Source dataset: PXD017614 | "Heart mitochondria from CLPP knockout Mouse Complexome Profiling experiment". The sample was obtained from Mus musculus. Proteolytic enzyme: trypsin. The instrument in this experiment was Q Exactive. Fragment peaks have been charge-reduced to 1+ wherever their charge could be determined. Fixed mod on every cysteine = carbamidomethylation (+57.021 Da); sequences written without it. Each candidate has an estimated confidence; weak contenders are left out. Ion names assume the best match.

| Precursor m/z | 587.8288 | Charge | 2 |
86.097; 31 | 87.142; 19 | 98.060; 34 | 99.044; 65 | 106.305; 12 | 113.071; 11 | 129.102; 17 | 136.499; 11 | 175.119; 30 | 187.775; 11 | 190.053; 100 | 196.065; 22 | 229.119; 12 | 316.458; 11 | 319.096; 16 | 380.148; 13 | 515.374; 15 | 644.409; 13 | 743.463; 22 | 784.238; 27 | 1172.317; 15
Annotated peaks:
175.119	y1 +R
644.409	y5
190.053	b1 +(+42.01)-M(+15.99)
319.096	b2 +E
229.119	internal-VE
86.097	L/I immonium
Match: (+42.01)-M(+15.99)ELVEVLKR
Est. probability: 99%
Other candidates: nothing close
Intensity explained: 40% | Bonds covered: 4 of 8 | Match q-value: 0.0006 | Protein: NADH dehydrogenase [ubiquinone] 1 alpha subcomplex subunit 12 (Ndufa12, Q7TMF3) | Protein positions: 1-9 | Species: Mus musculus | Neutral mass: 1173.643 Da | Stretches of unproven order: L3-V4, E5-K8